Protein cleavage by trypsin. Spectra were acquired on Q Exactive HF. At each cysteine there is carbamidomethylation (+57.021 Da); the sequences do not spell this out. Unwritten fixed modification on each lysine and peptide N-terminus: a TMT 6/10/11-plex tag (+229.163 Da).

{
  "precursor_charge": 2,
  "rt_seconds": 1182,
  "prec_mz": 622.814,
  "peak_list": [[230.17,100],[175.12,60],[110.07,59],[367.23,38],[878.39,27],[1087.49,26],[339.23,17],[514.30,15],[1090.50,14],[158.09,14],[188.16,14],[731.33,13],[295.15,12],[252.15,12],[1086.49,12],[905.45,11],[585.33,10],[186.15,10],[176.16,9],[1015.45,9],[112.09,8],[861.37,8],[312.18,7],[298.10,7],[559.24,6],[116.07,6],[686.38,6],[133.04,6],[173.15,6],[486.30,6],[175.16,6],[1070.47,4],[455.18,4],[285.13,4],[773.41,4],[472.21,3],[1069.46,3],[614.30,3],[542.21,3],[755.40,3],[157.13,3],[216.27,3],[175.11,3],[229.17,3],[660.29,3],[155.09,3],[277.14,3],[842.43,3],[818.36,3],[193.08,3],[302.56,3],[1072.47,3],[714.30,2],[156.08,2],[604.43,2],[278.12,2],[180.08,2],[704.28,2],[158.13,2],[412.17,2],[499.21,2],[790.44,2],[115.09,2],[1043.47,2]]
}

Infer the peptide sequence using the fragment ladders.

With m/z 622.814 and charge 2+, the precursor has a neutral mass of 1243.613 Da.

y series, reading in from the C-terminus, initial value water plus a proton (19.018):
y1 175.12: +156.10 = R
y2 312.18: +137.06 = H
y3 472.21: +160.03 = C(+57.02)
y4 559.24: +87.03 = S
y5 660.29: +101.05 = T
y6 731.33: +71.04 = A
y7 878.39: +147.06 = F
From the end of the y ladder to the whole peptide (MH+): 366.23 = H with the terminal +229.16

With a proton (1.007) as the starting point, the b ladder from the N-terminus reads:
b1 367.23: +366.22 = H with the terminal +229.16
b2 514.30: +147.07 = F
b3 585.33: +71.03 = A
b4 686.38: +101.05 = T
b5 773.41: +87.03 = S
From the last b ion to the whole peptide (MH+, less water): 453.20 = an unresolved gap

The assignment is HFATSCHR, and calculation gives its mass as 1243.608 Da.

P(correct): 0.99
Peak assignments: y1 at 175.12; y2 at 312.18; y3 at 472.21; y4 at 559.24; y5 at 660.29; y6 at 731.33; y7 at 878.39; b1 at 367.23; b2 at 514.30; b3 at 585.33; b4 at 686.38; b5 at 773.41; y1-NH3 at 158.09; y2-NH3 at 295.15; y3-NH3 at 455.18; y4-NH3 at 542.21; y6-NH3 at 714.30; y7-NH3 at 861.37; b5-H2O at 755.40; a1 at 339.23; a2 at 486.30; parent-NH3^2 at 614.30; CH internal at 298.10; imm. H at 110.07; imm. R-NH3 at 112.09; imm. C(cam) at 133.04; intact tag at 230.17